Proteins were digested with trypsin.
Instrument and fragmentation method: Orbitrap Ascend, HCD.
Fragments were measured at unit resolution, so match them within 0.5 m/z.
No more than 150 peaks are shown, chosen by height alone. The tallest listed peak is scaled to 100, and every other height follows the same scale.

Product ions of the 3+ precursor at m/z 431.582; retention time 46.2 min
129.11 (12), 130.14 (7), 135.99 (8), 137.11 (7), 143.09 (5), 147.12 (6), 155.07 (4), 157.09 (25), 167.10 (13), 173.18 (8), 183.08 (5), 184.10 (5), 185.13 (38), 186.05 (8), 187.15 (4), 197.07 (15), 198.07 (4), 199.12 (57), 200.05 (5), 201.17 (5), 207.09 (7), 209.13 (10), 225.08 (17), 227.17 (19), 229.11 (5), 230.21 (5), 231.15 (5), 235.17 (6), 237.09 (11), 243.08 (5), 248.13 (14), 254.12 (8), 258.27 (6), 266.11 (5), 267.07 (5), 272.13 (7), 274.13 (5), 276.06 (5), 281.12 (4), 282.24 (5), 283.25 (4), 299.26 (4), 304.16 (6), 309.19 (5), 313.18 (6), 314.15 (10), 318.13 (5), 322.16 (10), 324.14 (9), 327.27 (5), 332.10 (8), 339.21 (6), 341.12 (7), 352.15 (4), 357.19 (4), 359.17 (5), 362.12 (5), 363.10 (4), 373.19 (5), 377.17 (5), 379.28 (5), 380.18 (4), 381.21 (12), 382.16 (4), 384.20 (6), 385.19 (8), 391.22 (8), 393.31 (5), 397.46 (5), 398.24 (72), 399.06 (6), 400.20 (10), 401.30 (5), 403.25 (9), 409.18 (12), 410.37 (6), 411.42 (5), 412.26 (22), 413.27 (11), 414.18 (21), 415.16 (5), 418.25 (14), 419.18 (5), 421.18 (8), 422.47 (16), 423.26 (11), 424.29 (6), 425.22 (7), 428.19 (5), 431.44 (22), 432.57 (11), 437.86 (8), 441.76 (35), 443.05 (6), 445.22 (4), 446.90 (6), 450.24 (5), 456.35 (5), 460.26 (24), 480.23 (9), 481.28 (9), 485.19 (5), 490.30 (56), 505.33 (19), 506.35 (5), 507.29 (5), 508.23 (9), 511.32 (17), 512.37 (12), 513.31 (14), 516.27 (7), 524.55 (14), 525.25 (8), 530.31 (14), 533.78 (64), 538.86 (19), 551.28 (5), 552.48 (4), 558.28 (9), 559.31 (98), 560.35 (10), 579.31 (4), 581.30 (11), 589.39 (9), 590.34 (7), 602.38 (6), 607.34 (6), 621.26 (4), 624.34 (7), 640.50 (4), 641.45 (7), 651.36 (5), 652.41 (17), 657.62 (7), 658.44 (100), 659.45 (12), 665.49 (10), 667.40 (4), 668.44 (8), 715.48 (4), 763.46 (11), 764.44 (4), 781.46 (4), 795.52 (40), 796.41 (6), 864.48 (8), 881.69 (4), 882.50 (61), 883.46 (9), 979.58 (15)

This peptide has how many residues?
11 amino acid residues.

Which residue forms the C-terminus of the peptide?
That is arginine (R).

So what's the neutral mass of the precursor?
Subtract 1.00728 from the m/z and multiply the result by 3: 1291.724 Da.

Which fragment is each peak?
185.13 y1; 332.10 y2; 460.26 y3; 559.31 y4; 658.44 y5; 795.52 y6; 398.24 y6++; 882.50 y7; 441.76 y7++; 979.58 y8; 490.30 y8++; 533.78 y9++; 227.17 b2; 209.13 b2-H2O; 199.12 a2; 167.10 y1-H2O or y2++; 314.15 b3 or y2-H2O; 481.28 b9++ or y8-H2O++; 560.35 y4 M+1; 659.45 y5 M+1; 796.41 y6 M+1; 883.46 y7 M+1

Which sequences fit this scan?
LLSPSHVVQFR[Label:13C(6)15N(4)] (confident)

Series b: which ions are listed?
b2.

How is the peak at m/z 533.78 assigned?
For m/z 533.78, the assignment is y9++: the last 9 residues (SPSHVVQFR), charge 2+.

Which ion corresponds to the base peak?
The annotation at m/z 658.44 is y5, which stands for the last 5 residues (VVQFR), charge 1+.

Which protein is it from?
Polynucleotide 5'-hydroxyl-kinase NOL9 (NOL9, Q5SY16), residues 425 to 435.